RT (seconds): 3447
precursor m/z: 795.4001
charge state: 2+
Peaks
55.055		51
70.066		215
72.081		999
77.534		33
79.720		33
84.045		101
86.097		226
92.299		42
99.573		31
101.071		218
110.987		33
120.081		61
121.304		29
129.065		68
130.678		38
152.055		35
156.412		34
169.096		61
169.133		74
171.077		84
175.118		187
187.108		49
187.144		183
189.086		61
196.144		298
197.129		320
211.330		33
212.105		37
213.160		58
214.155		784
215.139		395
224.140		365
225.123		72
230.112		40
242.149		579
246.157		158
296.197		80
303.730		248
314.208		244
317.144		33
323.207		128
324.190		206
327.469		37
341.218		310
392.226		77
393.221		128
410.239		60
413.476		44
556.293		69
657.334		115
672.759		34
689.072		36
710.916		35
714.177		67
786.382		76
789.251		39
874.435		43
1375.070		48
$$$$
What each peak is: {"y1 +R": 175.118, "y2 +A": 246.157, "y3 +F": 393.221, "y4 +Y": 556.293, "y5 +T": 657.334, "y6 +E": 786.382, "b2 +QL": 242.149, "b3 +V": 341.218, "b2-H2O": 224.140, "b2-NH3": 225.123, "b3-H2O": 323.207, "b3-NH3": 324.190, "b4-H2O": 410.239, "a1": 101.071, "a2": 214.155, "internal VS-H2O": 169.096, "internal ST-H2O": 171.077, "internal VS": 187.108, "internal ST": 189.086, "internal LV": 213.160, "internal TQ": 230.112, "internal STQ": 317.144, "immonium V": 72.081, "immonium E-H2O": 84.045, "immonium L/I": 86.097, "immonium F": 120.081}
Potential peptides:
1) QLVSTQFETYFAR [almost certain]
Theoretical neutral mass: 1588.7886 Da; Precursor mass error: -1.8 ppm; Order not shown by the fragments: Q1-L2, S4-F7

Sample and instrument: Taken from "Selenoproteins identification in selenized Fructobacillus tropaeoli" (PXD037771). The sample was taken from Fructobacillus tropaeoli. Experimental condition: strain: CRL 2034; material: cell-free extract; medium: MRSf; time: 24 h growth; extract: size-exclusion chromatography selenium peak fraction, trypsin digest. Peptides were generated by digestion with trypsin. Fragmentation by HCD; spectra measured on Q Exactive HF.